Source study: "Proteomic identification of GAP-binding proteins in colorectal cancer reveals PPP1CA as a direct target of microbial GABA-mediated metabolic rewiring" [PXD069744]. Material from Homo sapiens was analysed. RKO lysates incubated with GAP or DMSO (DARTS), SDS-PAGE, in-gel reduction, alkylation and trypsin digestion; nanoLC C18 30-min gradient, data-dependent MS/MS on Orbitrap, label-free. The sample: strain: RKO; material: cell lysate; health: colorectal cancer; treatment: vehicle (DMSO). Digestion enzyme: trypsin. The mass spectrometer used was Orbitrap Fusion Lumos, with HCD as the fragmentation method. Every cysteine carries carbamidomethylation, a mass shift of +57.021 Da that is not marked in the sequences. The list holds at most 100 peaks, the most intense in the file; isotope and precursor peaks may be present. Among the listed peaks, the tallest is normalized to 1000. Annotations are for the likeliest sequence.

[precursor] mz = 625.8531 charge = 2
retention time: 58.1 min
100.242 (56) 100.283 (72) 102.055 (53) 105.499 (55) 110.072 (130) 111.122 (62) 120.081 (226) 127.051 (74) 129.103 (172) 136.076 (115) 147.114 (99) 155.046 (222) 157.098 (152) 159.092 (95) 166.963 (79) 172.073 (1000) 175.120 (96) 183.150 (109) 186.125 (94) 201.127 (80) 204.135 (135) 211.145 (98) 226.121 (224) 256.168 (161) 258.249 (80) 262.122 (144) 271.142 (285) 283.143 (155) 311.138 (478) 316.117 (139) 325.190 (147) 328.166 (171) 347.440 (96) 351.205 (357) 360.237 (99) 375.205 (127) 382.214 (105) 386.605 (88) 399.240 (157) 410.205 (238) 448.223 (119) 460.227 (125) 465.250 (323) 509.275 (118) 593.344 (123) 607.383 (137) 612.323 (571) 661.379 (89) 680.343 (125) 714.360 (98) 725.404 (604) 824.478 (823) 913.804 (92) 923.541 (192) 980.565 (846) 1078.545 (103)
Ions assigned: y1 147.114, y2 204.135, y3 351.205, y4 465.250, y5 612.323, y6 725.404, y7 824.478, y8 923.541, y9 980.565, b2 172.073, b3 271.142, b4 328.166, y1-H2O 129.103, y2-H2O 186.125, y4-NH3 448.223, b2-NH3 155.046, b4-NH3 311.138, b5-NH3 410.205, b6-NH3 509.275, VG internal 157.098, VGV internal 256.168, FN internal 262.122, LFN internal 375.205, Imm-F 120.081
Proposed peptide: GNVGVVLFNFGK, 0.99
Elemental formula: C59H91N15O15
Theoretical neutral mass: 1249.6819 Da
Mass error: +7.8 ppm
Bonds covered: 10 of 11
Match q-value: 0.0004
Protein: Deoxyuridine 5'-triphosphate nucleotidohydrolase, mitochondrial (DUT, P33316)
Position in protein: 195-206
Taxon: Homo sapiens
Observed mass: 1249.692 Da
Order taken from the database: G1-N2